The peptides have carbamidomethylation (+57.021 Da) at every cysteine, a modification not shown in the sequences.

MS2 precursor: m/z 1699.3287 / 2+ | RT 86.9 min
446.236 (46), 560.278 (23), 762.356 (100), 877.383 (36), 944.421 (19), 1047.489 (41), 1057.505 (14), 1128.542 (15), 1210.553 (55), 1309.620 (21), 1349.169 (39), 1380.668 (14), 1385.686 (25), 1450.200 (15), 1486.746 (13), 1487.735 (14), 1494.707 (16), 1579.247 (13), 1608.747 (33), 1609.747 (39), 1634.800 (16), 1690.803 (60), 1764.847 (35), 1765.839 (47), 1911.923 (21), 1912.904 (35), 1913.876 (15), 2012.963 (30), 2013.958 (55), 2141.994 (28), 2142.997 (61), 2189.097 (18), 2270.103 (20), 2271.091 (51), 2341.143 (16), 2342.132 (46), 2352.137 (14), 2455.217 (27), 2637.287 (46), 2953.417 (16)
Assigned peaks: 446.236 y4, 560.278 y5, 762.356 y7, 877.383 y8, 944.421 b8, 1047.489 y10, 1057.505 b9, 1128.542 b10, 1210.553 y11, 1309.620 y12, 1380.668 y13, 1385.686 b12, 1486.746 b13, 1494.707 y14, 1608.747 y15, 1609.747 y15 isotope, 1690.803 b15, 1764.847 y17, 1765.839 y17 isotope, 1911.923 y18, 2012.963 y19, 2013.958 y19 isotope, 2141.994 y20, 2142.997 y20 isotope, 2270.103 y21, 2271.091 y21 isotope, 2341.143 y22
Peptide call: LQEESDLELAKETFGVNNAVYGIDAMNPSSR (confidence 99%)
Modifications: none
Chemical formula: C145H229N39O53S
Precursor error: +8.4 ppm
Share of listed intensity explained: 75%
Backbone bonds with an ion: 18 of 30
Source protein: Eukaryotic translation initiation factor 3 subunit J (EIF3J, O75822)
Observed mass: 3396.643 Da
Residues whose order the peaks leave open: L1-E8, G22-I23, A25-M26, P28-R31

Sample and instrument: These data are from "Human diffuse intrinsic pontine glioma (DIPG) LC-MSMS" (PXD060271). The material is from Homo sapiens. Proteins were subjected to digestion with trypsin. Instrument = Q Exactive HF; fragmentation = HCD.